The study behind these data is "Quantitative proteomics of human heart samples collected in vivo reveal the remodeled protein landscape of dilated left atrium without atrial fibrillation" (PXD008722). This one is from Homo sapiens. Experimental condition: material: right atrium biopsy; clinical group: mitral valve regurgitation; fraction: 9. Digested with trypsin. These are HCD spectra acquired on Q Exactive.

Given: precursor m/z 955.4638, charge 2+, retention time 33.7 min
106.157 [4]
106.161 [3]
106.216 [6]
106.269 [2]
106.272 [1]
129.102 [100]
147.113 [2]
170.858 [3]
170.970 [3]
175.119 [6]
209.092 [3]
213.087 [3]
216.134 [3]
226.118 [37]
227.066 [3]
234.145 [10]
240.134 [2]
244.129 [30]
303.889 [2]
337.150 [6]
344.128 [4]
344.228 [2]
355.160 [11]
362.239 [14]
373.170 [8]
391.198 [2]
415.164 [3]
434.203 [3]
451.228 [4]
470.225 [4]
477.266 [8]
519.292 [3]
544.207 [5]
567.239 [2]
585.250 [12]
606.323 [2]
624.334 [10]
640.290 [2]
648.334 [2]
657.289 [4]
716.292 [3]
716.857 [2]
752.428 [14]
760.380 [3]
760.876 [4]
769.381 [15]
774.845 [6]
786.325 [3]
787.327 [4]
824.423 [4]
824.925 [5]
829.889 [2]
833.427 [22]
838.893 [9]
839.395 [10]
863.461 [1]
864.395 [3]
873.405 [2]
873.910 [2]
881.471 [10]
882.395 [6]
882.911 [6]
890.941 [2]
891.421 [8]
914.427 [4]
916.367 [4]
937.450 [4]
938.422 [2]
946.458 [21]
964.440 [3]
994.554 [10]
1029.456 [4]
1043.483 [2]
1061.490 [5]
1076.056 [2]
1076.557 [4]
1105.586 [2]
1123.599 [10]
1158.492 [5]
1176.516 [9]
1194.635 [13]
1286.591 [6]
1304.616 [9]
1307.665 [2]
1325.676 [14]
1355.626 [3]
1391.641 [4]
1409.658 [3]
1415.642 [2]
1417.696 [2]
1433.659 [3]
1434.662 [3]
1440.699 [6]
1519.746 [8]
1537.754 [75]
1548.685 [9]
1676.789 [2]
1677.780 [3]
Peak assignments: 129.102 = y1-H2O; 147.113 = y1; 213.087 = internal PD; 216.134 = y2-H2O; 227.066 = b2-H2O; 234.145 = y2; 244.129 = internal DK; 344.128 = internal PDM; 344.228 = y3-H2O; 355.160 = b3-H2O; 362.239 = y3; 373.170 = b3; 391.198 = internal KFD; 415.164 = internal PDMA; 470.225 = b4; 477.266 = y4; 519.292 = internal KFDK; 544.207 = internal PDMAE; 567.239 = b5-H2O; 585.250 = b5; 606.323 = y5-H2O; 624.334 = y5; 657.289 = internal PDMAEI; 716.292 = b6; 752.428 = y6; 760.380 = y13-H2O²⁺; 760.876 = y13-H2O²⁺ isotope; 769.381 = y13²⁺; 774.845 = b13²⁺; 787.327 = b7; 824.423 = y14-H2O²⁺; 824.925 = y14-H2O²⁺ isotope; 829.889 = b14-H2O²⁺; 833.427 = y14²⁺; 838.893 = b14²⁺; 839.395 = b14²⁺ isotope; 863.461 = y7-H2O; 873.405 = b15-H2O²⁺; 873.910 = b15-H2O²⁺ isotope; 881.471 = y7; 890.941 = y15²⁺; 916.367 = b8; 946.458 = prec-H2O²⁺; 994.554 = y8; 1029.456 = b9; 1105.586 = y9-H2O; 1123.599 = y9; 1158.492 = b10; 1194.635 = y10; 1286.591 = b11; 1307.665 = y11-H2O; 1325.676 = y11; 1415.642 = b12-H2O; 1433.659 = b12; 1434.662 = b12 isotope; 1440.699 = y12; 1519.746 = y13-H2O; 1537.754 = y13; 1548.685 = b13; 1676.789 = b14; 1677.780 = b14 isotope
Top hit: [Acetyl]-SDKPDMAEIEKFDKSK [firm, 99%]
Modified residues: acetylation on the N-terminus
Theoretical neutral mass: 1908.9139 Da
Cleavages seen: 15 of 15
Source protein: Thymosin beta-4 (TMSB4X, P62328)
Protein's organism: Homo sapiens